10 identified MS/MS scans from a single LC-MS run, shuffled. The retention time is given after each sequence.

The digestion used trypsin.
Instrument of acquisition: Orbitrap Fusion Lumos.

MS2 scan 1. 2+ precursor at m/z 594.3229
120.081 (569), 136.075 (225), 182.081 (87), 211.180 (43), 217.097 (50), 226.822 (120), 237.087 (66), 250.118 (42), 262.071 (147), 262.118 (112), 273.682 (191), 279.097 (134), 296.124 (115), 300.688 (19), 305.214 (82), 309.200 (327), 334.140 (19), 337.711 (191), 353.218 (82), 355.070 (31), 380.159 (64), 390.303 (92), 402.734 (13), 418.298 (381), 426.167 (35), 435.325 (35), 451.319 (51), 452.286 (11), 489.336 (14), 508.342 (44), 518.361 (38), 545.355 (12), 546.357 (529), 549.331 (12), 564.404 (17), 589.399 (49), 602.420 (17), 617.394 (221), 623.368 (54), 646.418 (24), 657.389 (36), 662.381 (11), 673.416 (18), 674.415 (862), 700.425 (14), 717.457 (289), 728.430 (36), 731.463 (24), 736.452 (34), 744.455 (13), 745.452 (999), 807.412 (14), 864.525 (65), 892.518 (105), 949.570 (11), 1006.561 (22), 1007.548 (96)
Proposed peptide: (tmtpro)-LQAGAFNY
Probability correct: 99%
Ion assignments:
m/z 182.081: y1
m/z 296.124: y2
m/z 418.298: b1
m/z 546.357: b2
m/z 617.394: b3
m/z 674.415: b4
m/z 745.452: b5
m/z 892.518: b6
m/z 1006.561: b7
m/z 279.097: y2-NH3
m/z 426.167: y3-NH3
m/z 657.389: b4-NH3
m/z 728.430: b5-NH3
m/z 390.303: a1
m/z 518.361: a2
m/z 589.399: a3
m/z 646.418: a4
m/z 717.457: a5
m/z 864.525: a6
m/z 262.118: internal FN
m/z 120.081: Imm-F
m/z 136.075: Imm-Y
m/z 305.214: cleaved tag
Elution time: 70.2 minutes

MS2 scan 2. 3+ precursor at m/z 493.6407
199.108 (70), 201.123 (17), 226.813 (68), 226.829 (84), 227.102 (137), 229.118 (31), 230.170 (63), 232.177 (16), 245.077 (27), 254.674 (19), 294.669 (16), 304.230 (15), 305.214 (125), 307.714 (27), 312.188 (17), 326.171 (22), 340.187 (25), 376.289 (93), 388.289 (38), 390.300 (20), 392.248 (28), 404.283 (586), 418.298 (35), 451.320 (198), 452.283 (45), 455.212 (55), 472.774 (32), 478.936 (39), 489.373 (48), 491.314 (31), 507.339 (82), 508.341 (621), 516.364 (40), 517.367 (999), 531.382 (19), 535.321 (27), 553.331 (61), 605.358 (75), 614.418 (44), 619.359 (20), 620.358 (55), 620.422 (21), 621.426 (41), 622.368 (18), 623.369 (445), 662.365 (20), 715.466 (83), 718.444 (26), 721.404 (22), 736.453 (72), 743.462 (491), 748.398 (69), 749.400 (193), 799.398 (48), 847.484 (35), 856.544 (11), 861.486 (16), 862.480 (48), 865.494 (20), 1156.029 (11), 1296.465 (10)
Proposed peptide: (tmtpro)-VLPELN(deam)GK(tmtpro)
Probability correct: 98%
Ion assignments:
m/z 451.320: y1
m/z 508.341: y2
m/z 254.674: y2++
m/z 623.369: y3
m/z 312.188: y3++
m/z 736.453: y4
m/z 865.494: y5
m/z 404.283: b1
m/z 517.367: b2
m/z 614.418: b3
m/z 743.462: b4
m/z 856.544: b5
m/z 491.314: y2-NH3
m/z 605.358: y3-H2O
m/z 718.444: y4-H2O
m/z 847.484: y5-H2O
m/z 472.774: y6-H2O++
m/z 376.289: a1
m/z 489.373: a2
m/z 715.466: a4
m/z 199.108: internal PE-CO
m/z 201.123: internal LN(deam)-CO
m/z 227.102: internal PE
m/z 229.118: internal LN(deam)
m/z 340.187: internal LPE
m/z 455.212: internal PELN(deam)
m/z 305.214: cleaved tag
Elution time: 72.2 minutes

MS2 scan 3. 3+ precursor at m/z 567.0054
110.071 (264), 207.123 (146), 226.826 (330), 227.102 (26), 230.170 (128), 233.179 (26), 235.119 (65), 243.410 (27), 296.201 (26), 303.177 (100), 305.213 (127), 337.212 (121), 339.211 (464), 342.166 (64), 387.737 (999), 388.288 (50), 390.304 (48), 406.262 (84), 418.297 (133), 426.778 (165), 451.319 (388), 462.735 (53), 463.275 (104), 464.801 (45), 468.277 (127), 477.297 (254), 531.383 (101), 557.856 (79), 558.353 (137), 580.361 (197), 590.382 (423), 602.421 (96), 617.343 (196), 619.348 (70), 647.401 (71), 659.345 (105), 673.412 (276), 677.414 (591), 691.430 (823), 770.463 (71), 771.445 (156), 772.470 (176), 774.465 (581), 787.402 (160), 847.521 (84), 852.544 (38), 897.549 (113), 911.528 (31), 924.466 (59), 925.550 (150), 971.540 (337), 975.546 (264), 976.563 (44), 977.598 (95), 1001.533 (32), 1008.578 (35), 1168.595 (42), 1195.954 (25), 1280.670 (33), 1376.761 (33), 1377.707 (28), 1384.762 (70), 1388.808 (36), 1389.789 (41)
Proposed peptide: (tmtpro)-TALTPHPPQ(deam)K(tmtpro)
Probability correct: 99%
Ion assignments:
m/z 451.319: y1
m/z 580.361: y2
m/z 677.414: y3
m/z 339.211: y3++
m/z 774.465: y4
m/z 387.737: y4++
m/z 911.528: y5
m/z 1008.578: y6
m/z 406.262: b1
m/z 477.297: b2
m/z 590.382: b3
m/z 691.430: b4
m/z 463.275: b6++
m/z 673.412: b4-H2O
m/z 207.123: internal PH-CO
m/z 227.102: internal PQ(deam)
m/z 235.119: internal PH
m/z 110.071: Imm-H
m/z 305.213: cleaved tag
Elution time: 48.5 minutes

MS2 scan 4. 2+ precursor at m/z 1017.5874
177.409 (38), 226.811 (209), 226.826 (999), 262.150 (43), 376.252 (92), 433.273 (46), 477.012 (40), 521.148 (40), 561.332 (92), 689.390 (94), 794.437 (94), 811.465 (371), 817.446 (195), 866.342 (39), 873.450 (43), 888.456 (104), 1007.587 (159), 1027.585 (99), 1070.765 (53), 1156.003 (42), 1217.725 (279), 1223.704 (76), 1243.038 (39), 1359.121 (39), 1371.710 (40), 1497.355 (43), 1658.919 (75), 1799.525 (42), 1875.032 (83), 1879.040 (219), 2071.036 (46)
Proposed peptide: (tmtpro)-AGQQQPLPVPPLLESR
Probability correct: 99%
Ion assignments:
m/z 262.150: y2
m/z 811.465: y7
m/z 1007.587: y9
m/z 1217.725: y11
m/z 1658.919: y15
m/z 376.252: b1
m/z 433.273: b2
m/z 561.332: b3
m/z 689.390: b4
m/z 817.446: b5
m/z 1027.585: b7
m/z 1223.704: b9
m/z 794.437: y7-NH3
Elution time: 79.6 minutes

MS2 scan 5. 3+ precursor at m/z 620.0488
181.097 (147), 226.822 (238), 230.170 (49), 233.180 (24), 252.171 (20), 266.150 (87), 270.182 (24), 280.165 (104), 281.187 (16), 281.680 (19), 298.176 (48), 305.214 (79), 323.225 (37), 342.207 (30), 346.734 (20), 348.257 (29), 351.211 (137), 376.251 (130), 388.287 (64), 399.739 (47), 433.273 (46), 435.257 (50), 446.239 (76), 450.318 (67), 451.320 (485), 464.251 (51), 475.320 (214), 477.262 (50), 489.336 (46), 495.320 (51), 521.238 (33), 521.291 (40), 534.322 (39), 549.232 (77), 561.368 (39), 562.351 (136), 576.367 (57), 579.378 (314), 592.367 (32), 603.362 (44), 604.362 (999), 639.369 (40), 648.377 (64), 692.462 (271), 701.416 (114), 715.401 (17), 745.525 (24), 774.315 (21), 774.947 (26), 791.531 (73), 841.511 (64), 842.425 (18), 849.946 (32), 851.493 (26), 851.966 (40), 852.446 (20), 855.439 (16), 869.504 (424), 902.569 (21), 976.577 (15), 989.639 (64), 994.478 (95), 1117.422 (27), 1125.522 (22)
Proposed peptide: (tmtpro)-AVEPPAPTVLQK(tmtpro)
Probability correct: 99%
Ion assignments:
m/z 451.320: y1
m/z 579.378: y2
m/z 692.462: y3
m/z 346.734: y3++
m/z 791.531: y4
m/z 989.639: y6
m/z 495.320: y6++
m/z 376.251: b1
m/z 475.320: b2
m/z 604.362: b3
m/z 701.416: b4
m/z 869.504: b6
m/z 561.368: y2-H2O
m/z 562.351: y2-NH3
m/z 281.680: y2-NH3++
m/z 851.493: b6-H2O
m/z 348.257: a1
m/z 576.367: a3
m/z 841.511: a6
m/z 266.150: internal PPA
m/z 280.165: internal PTV-H2O
m/z 298.176: internal PTV
m/z 464.251: internal PPAPT
m/z 305.214: cleaved tag
Elution time: 65.5 minutes

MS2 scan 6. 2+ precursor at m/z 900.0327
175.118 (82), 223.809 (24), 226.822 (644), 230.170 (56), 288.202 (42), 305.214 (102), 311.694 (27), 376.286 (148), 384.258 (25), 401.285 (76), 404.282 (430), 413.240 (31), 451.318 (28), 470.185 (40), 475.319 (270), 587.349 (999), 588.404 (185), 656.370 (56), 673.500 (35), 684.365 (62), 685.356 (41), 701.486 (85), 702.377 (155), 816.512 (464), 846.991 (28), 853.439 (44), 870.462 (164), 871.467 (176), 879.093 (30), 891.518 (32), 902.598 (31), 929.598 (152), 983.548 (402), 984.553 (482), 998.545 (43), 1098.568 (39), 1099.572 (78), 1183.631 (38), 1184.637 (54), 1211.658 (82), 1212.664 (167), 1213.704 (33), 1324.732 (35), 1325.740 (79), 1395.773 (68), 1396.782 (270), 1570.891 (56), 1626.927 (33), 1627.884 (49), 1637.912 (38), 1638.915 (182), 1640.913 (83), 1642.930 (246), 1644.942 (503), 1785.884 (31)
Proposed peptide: (tmtpro)-VALLDIPAN(deam)GEIIR
Probability correct: 99%
Ion assignments:
m/z 175.118: y1
m/z 288.202: y2
m/z 401.285: y3
m/z 587.349: y5
m/z 702.377: y6
m/z 870.462: y8
m/z 983.548: y9
m/z 1098.568: y10
m/z 1211.658: y11
m/z 1324.732: y12
m/z 1395.773: y13
m/z 404.282: b1
m/z 475.319: b2
m/z 588.404: b3
m/z 701.486: b4
m/z 816.512: b5
m/z 929.598: b6
m/z 384.258: y3-NH3
m/z 684.365: y6-H2O
m/z 853.439: y8-NH3
m/z 376.286: a1
m/z 891.518: parent-NH3++
m/z 413.240: internal ALLD
m/z 470.185: internal PAN(deam)GE
m/z 305.214: cleaved tag
m/z 871.467: y8 isotope
m/z 984.553: y9 isotope
Elution time: 85.5 minutes

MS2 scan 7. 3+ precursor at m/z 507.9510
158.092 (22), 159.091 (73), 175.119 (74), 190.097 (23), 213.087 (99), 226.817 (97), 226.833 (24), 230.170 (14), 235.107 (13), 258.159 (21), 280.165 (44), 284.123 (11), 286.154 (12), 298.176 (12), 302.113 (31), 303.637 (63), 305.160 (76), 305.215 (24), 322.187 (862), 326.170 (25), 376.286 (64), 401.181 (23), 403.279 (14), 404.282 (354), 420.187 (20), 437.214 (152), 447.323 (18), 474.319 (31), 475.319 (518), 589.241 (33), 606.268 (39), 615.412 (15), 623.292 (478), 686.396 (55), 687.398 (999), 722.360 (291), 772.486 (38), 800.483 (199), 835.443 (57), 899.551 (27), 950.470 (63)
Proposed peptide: (tmtpro)-VAPDIVWDFR
Probability correct: 99%
Ion assignments:
m/z 175.119: y1
m/z 322.187: y2
m/z 437.214: y3
m/z 623.292: y4
m/z 722.360: y5
m/z 835.443: y6
m/z 950.470: y7
m/z 404.282: b1
m/z 475.319: b2
m/z 687.398: b4
m/z 800.483: b5
m/z 899.551: b6
m/z 158.092: y1-NH3
m/z 305.160: y2-NH3
m/z 420.187: y3-NH3
m/z 606.268: y4-NH3
m/z 303.637: y4-NH3++
m/z 376.286: a1
m/z 447.323: a2
m/z 772.486: a5
m/z 213.087: internal PD
m/z 258.159: internal VW-CO
m/z 284.123: internal APD
m/z 286.154: internal VW
m/z 302.113: internal WD
m/z 326.170: internal PDI
m/z 401.181: internal VWD
m/z 159.091: Imm-W
m/z 305.215: cleaved tag
Elution time: 85.1 minutes

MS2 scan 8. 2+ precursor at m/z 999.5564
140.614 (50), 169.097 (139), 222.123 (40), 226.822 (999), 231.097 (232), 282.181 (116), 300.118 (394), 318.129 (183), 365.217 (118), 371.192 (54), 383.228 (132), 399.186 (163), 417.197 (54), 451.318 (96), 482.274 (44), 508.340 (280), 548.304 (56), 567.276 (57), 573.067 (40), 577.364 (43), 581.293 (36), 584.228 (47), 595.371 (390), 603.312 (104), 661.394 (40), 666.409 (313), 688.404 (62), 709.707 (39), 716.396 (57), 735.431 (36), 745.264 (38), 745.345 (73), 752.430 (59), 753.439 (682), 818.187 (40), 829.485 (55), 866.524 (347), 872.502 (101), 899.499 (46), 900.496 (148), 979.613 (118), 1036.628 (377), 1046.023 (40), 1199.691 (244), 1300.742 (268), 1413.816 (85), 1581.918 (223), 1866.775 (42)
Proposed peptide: TESVPAITYGLLSASGK(tmtpro)
Probability correct: 99%
Ion assignments:
m/z 451.318: y1
m/z 508.340: y2
m/z 595.371: y3
m/z 666.409: y4
m/z 753.439: y5
m/z 866.524: y6
m/z 979.613: y7
m/z 1036.628: y8
m/z 1199.691: y9
m/z 1300.742: y10
m/z 1413.816: y11
m/z 1581.918: y13
m/z 231.097: b2
m/z 318.129: b3
m/z 417.197: b4
m/z 577.364: y3-H2O
m/z 735.431: y5-H2O
m/z 300.118: b3-H2O
m/z 399.186: b4-H2O
m/z 567.276: b6-H2O
m/z 169.097: internal PA
m/z 282.181: internal PAI
m/z 383.228: internal PAIT
m/z 603.312: internal PAITYG
Elution time: 82.9 minutes

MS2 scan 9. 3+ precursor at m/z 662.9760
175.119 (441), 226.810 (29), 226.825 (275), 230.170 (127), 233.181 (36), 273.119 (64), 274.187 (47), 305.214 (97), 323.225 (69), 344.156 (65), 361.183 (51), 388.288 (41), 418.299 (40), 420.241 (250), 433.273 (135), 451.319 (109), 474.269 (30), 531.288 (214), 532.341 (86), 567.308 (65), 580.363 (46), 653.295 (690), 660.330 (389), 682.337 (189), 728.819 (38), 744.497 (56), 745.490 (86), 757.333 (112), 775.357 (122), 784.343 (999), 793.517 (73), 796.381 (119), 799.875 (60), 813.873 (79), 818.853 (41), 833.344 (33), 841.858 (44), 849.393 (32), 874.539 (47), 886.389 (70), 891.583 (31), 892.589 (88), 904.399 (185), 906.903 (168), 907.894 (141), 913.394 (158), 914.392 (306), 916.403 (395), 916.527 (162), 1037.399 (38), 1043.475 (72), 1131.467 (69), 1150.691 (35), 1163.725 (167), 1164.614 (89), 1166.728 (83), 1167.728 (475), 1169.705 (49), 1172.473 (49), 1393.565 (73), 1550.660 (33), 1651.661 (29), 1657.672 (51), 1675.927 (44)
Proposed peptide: (tmtpro)-N(deam)FDNMREDEGLADR
Probability correct: 99%
Ion assignments:
m/z 175.119: y1
m/z 361.183: y3
m/z 474.269: y4
m/z 531.288: y5
m/z 660.330: y6
m/z 775.357: y7
m/z 904.399: y8
m/z 653.295: y11++
m/z 784.343: y13++
m/z 420.241: b1
m/z 567.308: b2
m/z 682.337: b3
m/z 796.381: b4
m/z 728.819: b9++
m/z 757.333: b10++
m/z 813.873: b11++
m/z 849.393: b12++
m/z 906.903: b13++
m/z 273.119: y2-NH3
m/z 344.156: y3-NH3
m/z 886.389: y8-H2O
m/z 1043.475: y9-NH3
m/z 1550.660: y13-NH3
m/z 305.214: cleaved tag
Elution time: 54.9 minutes

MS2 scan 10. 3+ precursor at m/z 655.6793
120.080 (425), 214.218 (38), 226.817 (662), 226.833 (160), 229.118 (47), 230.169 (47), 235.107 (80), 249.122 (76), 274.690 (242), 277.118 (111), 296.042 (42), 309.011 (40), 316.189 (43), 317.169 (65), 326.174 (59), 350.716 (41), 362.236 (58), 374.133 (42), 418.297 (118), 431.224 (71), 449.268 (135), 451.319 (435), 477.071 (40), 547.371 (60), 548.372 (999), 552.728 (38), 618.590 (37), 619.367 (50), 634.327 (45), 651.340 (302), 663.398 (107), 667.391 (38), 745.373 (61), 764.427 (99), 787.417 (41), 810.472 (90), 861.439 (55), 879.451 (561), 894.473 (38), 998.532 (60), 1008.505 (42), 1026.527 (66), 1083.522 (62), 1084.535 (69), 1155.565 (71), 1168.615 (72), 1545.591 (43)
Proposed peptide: (tmtpro)-GSW(ox)LDFEFDPK(tmtpro)
Probability correct: 90%
Ion assignments:
m/z 451.319: y1
m/z 548.372: y2
m/z 274.690: y2++
m/z 663.398: y3
m/z 810.472: y4
m/z 362.236: b1
m/z 449.268: b2
m/z 651.340: b3
m/z 764.427: b4
m/z 879.451: b5
m/z 1026.527: b6
m/z 1155.565: b7
m/z 861.439: b5-H2O
m/z 1008.505: b6-H2O
m/z 998.532: a6
m/z 229.118: internal LD
m/z 249.122: internal FE-CO
m/z 277.118: internal FE
m/z 120.080: Imm-F
Elution time: 86.1 minutes